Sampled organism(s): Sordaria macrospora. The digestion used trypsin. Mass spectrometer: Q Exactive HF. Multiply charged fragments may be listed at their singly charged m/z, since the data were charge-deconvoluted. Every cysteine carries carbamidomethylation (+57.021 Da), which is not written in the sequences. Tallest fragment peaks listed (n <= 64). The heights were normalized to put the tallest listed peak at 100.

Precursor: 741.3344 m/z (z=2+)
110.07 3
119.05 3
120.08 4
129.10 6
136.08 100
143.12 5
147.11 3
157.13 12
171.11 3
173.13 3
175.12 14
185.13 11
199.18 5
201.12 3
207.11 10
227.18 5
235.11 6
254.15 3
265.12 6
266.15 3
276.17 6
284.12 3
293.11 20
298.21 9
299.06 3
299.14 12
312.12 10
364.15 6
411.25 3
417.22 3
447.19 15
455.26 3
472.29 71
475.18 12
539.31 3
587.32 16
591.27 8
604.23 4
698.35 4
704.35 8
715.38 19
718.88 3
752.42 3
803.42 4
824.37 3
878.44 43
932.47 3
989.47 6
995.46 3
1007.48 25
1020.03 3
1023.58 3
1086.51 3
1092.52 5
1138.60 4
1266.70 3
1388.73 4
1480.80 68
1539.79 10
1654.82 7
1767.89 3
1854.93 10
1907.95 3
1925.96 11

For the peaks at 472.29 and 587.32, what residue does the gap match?
It works out to 115.03, which fits aspartate (D) (residue mass 115.03).

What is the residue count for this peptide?
12 residues.

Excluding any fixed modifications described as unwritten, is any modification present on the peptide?
Yes. What should be reported: cyclisation to pyroglutamate on the N-terminus.

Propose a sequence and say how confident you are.
[-17.0265]-QEAYEYQDPVTR
Certainty: 99%

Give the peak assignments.
175.12 y1
276.17 y2
472.29 y4
587.32 y5
715.38 y6
878.44 y7
1007.48 y8
312.12 b3
475.18 b4
604.23 b5
455.26 y4-NH3
698.35 y6-NH3
989.47 y8-H2O
284.12 a3
447.19 a4
173.13 internal VT-CO
201.12 internal VT
207.11 internal AY-CO
235.11 internal AY
265.12 internal YE-CO
293.11 internal YE
364.15 internal EAY
136.08 immonium Y

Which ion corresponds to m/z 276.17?
Identity of m/z 276.17: y2 - the last 2 residues (TR), charge 1+.

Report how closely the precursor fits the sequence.
Calculation gives m/z 741.3308, hence an error of +4.9 ppm.